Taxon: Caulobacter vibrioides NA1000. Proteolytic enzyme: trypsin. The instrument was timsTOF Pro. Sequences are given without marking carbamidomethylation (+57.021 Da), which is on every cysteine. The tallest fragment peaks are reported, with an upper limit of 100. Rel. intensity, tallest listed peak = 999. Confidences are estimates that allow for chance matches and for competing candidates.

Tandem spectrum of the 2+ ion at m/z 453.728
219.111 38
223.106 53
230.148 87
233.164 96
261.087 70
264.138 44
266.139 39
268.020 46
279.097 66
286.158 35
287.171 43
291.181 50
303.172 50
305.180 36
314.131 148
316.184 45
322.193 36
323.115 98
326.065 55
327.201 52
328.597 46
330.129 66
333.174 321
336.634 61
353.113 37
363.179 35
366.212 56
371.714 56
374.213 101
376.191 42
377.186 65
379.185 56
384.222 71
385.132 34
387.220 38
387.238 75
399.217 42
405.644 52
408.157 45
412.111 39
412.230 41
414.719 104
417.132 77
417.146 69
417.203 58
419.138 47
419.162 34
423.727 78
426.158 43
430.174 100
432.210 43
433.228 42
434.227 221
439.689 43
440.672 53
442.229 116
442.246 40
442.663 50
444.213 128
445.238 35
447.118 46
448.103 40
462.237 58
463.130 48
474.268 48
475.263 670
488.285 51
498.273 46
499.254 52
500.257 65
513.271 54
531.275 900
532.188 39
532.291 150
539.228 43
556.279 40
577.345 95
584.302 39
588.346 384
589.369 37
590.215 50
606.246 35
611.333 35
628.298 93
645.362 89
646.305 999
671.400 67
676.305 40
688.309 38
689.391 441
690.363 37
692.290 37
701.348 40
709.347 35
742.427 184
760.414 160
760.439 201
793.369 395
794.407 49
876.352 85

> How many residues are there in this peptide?
Residue count: 8.

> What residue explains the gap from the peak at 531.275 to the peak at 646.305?
Spacing 115.030 -> aspartate (D), residue mass 115.027.

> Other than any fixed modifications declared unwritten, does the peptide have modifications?
None.

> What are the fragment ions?
y3 333.174; y4 434.227; y5 531.275; y5²⁺ 266.139; y6 646.305; y7 793.369; b3 376.191; y4-NH3 417.203; y5-H2O 513.271; y6-H2O 628.298; b5-H2O 556.279; a2 233.164; int TKG 287.171; int DPT 314.131; int PTK 327.201; int PTKG 384.222; int DPTK 442.229

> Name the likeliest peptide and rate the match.
LFDPTKGE - 0.98

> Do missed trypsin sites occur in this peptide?
The missed-cleavage count is 1, with no cut after K6.